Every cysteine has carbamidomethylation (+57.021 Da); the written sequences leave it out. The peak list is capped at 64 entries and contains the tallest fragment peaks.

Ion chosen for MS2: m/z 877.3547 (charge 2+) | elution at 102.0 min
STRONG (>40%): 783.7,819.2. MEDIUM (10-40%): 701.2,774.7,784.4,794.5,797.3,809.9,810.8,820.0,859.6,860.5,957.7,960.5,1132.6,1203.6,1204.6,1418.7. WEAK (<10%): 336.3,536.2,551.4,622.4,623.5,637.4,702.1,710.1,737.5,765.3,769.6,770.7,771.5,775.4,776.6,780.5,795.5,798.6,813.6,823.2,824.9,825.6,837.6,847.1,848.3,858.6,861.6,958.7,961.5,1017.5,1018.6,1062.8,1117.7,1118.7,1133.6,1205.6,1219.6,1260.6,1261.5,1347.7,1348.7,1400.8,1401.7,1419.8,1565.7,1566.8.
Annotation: 336.3 y3 +FAV, 551.4 y6 +GSA, 622.4 y7 +A, 737.5 y8 +D, 794.5 y9 +G, 957.7 y10 +Y, 1117.7 y11 +C, 637.4 b5, 797.3 b6 +C, 960.5 b7 +Y, 1017.5 b8 +G, 1132.6 b9 +D, 1203.6 b10 +A, 1260.6 b11 +G, 1347.7 b12 +S, 1418.7 b13 +A, 1565.7 b14 +F, 780.5 b6-NH3, 1401.7 b13-NH3, 769.6 a6, 623.5 y7 13C, 795.5 y9 13C, 958.7 y10 13C, 961.5 b7 13C, 1118.7 y11 13C, 1133.6 b9 13C, 1204.6 b10 13C, 1261.5 b11 13C, 1348.7 b12 13C, 1419.8 b13 13C, 1566.8 b14 13C
Suggested sequence: YQEDTCYGDAGSAFAV
Probability: 0.99
PTMs: only the fixed ones | Elemental formula: C75H104N18O29S | Theoretical neutral mass: 1752.6937 Da | Precursor error: +0.6 ppm | Share of listed intensity explained: 39% | Bonds covered: 10 of 15 | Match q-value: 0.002 | Cleavage: one end was not made by the enzyme | Order not fixed by the main ion series: Y1-T5, A15-V16

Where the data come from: Species sampled: Homo sapiens. Conditions of this sample: material: carotid atherosclerotic plaque tissue; clinical group: carotid atherosclerosis; method: SDS-PAGE in-gel tryptic digest, label-free LC-MS/MS; fraction: gel band 13. The digestion used trypsin. Note that fragmentation was by CID. The fragment scans are low resolution (about ±0.5 m/z).